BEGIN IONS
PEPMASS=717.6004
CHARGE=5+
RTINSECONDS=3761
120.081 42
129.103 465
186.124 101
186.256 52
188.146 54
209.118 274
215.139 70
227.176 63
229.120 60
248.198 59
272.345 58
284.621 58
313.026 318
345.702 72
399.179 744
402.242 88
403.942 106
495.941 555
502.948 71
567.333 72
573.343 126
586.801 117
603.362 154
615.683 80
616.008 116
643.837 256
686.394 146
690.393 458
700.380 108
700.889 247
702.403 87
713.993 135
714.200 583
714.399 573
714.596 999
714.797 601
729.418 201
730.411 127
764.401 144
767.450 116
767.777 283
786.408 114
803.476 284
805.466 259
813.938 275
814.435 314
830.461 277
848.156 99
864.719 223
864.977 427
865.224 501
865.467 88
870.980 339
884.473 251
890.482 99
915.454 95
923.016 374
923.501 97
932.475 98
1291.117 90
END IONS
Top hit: KGELTQEEKELLEVIGKGTVQEAGTLLSSKNVR
Estimated confidence: very likely, 90%
Elemental formula: C154H267N43O54 | Explained intensity: 48% | Species: Homo sapiens | Neutral mass: 3582.966 Da
Annotated peaks: 186.12 is b2; 345.70 is y6^2; 402.24 is y7^2; 573.34 is y11^2; 586.80 is b10^2; 603.36 is y5; 615.68 is y18^3; 686.39 is y20^3; 690.39 is y6; 713.99 is prec-H2O^5; 714.20 is prec-NH3^5; 714.40 is prec-NH3^5 iso1; 714.60 is prec-NH3^5 iso2; 714.80 is prec-NH3^5 iso3; 729.42 is y21^3; 764.40 is b13^2; 786.41 is b7; 803.48 is y7; 813.94 is b14^2; 814.44 is b14^2 iso1; 830.46 is y16^2; 890.48 is b16-NH3^2; 915.45 is b8; 923.02 is y18^2

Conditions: Taxonomy: Homo sapiens. The protease used was trypsin. Note that fragmentation was by HCD.